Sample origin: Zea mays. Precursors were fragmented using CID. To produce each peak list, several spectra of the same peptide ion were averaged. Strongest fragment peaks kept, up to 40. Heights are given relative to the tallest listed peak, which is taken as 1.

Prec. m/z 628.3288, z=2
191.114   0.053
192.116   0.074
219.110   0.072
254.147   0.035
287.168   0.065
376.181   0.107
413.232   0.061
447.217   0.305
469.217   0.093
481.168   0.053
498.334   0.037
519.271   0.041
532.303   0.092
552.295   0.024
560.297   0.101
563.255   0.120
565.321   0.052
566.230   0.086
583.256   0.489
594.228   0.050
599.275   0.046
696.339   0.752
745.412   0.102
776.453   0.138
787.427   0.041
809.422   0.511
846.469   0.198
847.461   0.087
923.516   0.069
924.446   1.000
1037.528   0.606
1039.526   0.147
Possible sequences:
1. AFLDILNMYR	99%
Elemental formula: C58H90N14O15S
Explained intensity: 76%
Bonds covered: 6 of 9
Order not shown by the fragments: A1-F2, M8-R10
Fragment ions: 191.114 a2, 219.110 b2, 376.181 internal-FLD, 447.217 b4, 469.217 y3, 519.271 y8^2, 532.303 a5, 560.297 b5, 566.230 y4-NH3, 583.256 y4, 696.339 y5, 787.427 b7, 809.422 y6, 924.446 y7, 1037.528 y8